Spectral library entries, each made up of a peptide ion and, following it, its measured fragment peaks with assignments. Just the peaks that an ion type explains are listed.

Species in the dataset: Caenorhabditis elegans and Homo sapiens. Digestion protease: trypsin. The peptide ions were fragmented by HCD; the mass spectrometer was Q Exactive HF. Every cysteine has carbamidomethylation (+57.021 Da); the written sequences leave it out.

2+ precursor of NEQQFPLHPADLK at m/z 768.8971
110.072 44 imm(H)
120.081 37 imm(F)
129.102 45 y1-H2O
130.087 28 y1-NH3
147.113 66 y1
169.097 16 int. PA
183.149 77 int. PL-CO
211.144 39 int. PL
216.098 39 a2
226.082 20 b2-H2O
244.093 49 b2
257.125 31 int. QQ
260.197 54 y2
284.123 19 int. PAD
372.150 43 b3
397.208 14 int. PADL
500.209 22 b4
543.314 100 y5
631.317 15 int. PLHPAD
680.371 21 y6
890.513 76 y8
Est. probability: 0.99

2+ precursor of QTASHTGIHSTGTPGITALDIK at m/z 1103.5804
260.197 77 y2
375.224 38 y3
401.203 19 int. TALD
440.251 14 int. PGITA
488.306 26 y4
525.242 13 b5
559.349 25 y5
660.398 30 y6
708.828 23 b15-NH3^2
765.369 20 b16-NH3^2
779.372 23 b8-NH3
796.401 21 b8
815.397 14 b17-H2O^2
815.892 16 b17-NH3^2
824.401 18 b17^2
850.914 17 b18-H2O^2
916.434 18 b9-NH3
927.554 54 y9
964.980 21 b20-H2O^2
965.472 40 b20-NH3^2
973.977 21 b20^2
1094.579 45 p-H2O^2
1095.063 100 p-NH3^2
1186.664 14 y12
1261.583 23 b13-H2O
1262.582 27 b13-NH3
1273.697 23 y13
1279.605 14 b13
1410.762 39 y14
1580.847 17 y16
Est. probability: 0.99